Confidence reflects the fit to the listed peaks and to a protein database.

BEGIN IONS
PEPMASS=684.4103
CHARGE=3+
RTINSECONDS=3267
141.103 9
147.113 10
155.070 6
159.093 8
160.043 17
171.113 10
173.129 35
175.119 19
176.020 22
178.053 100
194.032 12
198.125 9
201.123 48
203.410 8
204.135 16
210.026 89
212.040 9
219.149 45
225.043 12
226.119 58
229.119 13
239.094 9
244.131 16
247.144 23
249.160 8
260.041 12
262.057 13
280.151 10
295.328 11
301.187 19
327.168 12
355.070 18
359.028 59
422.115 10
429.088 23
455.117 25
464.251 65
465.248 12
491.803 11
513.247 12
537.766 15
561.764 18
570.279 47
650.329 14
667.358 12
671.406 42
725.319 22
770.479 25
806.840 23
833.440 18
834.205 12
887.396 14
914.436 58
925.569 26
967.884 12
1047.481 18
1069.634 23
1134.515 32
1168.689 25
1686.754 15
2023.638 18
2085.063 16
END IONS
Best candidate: KLQTGVNKLADLVGVTLGPK, probability 90%
PTMs: none | Chemical formula: C92H163N25O27 | Mass error: -2.9 ppm | Backbone bonds with an ion: 6 of 19 | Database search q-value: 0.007 | Neutral mass: 2050.209 Da
What each peak is:
y1: 147.11
y5-H2O 2+: 249.16
y3: 301.19
b9 2+: 491.80
y7: 671.41
y8: 770.48
y11: 1069.63
b11: 1168.69

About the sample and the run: The biological source of the sample is Arabidopsis thaliana. Sample details: strain: Col-0; material: seedlings; time: 2 weeks old. Proteolysis: trypsin. The mass spectrometer used was Q Exactive, with HCD as the fragmentation method.